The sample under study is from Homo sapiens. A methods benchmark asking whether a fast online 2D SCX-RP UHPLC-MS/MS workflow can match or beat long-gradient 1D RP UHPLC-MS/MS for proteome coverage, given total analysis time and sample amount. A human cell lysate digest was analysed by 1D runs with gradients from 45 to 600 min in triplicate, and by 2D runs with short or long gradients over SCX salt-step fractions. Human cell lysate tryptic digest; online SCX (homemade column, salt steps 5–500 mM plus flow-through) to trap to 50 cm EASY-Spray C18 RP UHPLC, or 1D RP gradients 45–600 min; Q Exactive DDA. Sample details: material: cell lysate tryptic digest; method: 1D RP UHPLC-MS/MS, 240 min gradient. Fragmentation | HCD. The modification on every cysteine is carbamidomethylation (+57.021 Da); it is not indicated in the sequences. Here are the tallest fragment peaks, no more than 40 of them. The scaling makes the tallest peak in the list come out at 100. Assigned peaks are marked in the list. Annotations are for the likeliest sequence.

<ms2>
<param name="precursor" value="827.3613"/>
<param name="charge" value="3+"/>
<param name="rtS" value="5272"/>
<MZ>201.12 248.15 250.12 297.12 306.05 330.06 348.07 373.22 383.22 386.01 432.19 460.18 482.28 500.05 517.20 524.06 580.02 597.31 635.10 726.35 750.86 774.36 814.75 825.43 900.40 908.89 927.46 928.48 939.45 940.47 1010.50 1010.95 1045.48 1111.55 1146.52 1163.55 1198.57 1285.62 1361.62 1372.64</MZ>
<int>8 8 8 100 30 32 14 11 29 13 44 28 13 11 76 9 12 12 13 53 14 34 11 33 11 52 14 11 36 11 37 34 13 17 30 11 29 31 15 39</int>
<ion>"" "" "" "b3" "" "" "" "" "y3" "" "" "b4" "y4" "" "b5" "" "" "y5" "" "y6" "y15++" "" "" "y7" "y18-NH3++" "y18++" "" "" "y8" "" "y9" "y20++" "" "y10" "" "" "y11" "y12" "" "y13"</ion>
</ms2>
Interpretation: (-17.03)-QANYGFSNDGASSSTANVEDVHAR
How sure: 99%
Modified residues: cyclisation to pyroglutamate on the N-terminus
Error: -0.6 ppm
Residues the ladder does not order: Q1-N3, S7-D9, G10-A11, H22-R24